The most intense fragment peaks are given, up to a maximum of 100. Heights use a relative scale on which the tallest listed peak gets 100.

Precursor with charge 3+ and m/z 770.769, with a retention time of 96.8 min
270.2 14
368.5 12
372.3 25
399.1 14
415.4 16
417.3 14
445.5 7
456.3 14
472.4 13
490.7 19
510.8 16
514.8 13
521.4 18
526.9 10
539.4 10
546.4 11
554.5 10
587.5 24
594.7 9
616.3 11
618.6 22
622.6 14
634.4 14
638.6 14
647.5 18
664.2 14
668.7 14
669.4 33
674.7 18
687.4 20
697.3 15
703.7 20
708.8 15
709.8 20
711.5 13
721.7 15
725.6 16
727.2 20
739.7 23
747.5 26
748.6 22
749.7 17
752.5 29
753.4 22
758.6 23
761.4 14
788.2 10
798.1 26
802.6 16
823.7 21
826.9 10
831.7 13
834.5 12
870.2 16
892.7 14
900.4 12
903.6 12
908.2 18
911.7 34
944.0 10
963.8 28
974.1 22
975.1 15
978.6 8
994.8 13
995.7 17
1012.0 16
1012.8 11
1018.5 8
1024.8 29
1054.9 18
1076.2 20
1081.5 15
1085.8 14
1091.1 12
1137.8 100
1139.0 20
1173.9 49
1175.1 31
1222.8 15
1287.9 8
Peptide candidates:
1) [Carbamidomethyl]-MLRPLNELLPLAYIEDPKK (0.30)
2) MLRPLNE[Carbamidomethyl]LLPLAYIEDPKK (0.25)
3) M[Carbamidomethyl]LRPLNELLPLAYIEDPKK (0.10)
Precursor neutral mass: 2309.285 Da
Fragment ions for the first candidate: 372.3 (y3), 587.5 (y10²⁺), 616.3 (y5), 668.7 (b5), 674.7 (b11²⁺), 892.7 (y7), 911.7 (b7), 963.8 (y8), 1024.8 (b8), 1137.8 (b9), 1173.9 (y10)

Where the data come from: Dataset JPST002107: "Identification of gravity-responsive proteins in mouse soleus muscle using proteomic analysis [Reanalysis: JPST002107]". This one is from Mus musculus. Conditions of this sample: strain: C57BL/6J; material: soleus muscle; treatment: spaceflight. Enzyme: trypsin. Run on LTQ Orbitrap Elite. Fragment m/z values are accurate only to about 0.5.